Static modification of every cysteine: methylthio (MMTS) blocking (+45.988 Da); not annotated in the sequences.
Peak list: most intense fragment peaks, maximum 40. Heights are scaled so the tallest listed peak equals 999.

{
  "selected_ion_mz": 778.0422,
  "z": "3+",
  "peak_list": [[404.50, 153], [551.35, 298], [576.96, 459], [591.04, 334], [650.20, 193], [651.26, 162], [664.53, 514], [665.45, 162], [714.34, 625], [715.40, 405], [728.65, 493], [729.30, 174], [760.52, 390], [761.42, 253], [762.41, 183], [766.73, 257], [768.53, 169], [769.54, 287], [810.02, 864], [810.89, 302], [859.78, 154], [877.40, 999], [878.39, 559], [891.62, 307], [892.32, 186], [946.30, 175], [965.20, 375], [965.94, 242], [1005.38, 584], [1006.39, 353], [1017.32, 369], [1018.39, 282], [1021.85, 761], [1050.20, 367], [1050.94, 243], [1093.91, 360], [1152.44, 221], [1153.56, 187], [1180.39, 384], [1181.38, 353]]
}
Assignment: ADYPKELEAYFQYYFLGSK [firm]
Calculated mass: 2331.1100 Da
Error: -2.2 ppm
Intensity explained: 72%
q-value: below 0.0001
Observed mass: 2331.105 Da
Residues the ladder does not order: A1-E8
Labelled peaks: 551.35 (y5), 576.96 (y9^2+), 591.04 (b10^2+), 664.53 (b11^2+), 714.34 (y6), 728.65 (b12^2+), 810.02 (b13^2+), 877.40 (y7), 878.39 (y7 isotope), 891.62 (b14^2+), 946.30 (b8), 965.20 (b15^2+), 1005.38 (y8), 1006.39 (y8 isotope), 1017.32 (b9), 1018.39 (b9 isotope), 1021.85 (b16^2+), 1050.20 (b17^2+), 1093.91 (b18^2+), 1152.44 (y9), 1153.56 (y9 isotope), 1180.39 (b10), 1181.38 (b10 isotope)

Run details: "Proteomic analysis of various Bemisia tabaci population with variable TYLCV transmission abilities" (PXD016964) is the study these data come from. Derived from Bemisia tabaci. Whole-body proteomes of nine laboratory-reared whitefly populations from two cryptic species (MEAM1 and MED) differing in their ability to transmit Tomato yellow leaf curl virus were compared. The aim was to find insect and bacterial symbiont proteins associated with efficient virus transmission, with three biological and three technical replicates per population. Experimental condition: material: whole adult insects; medium: cotton seedlings. Digestion of the proteins employed trypsin. Source instrument: LTQ Orbitrap Velos. Low-resolution MS/MS; allow 0.5 m/z on fragment masses.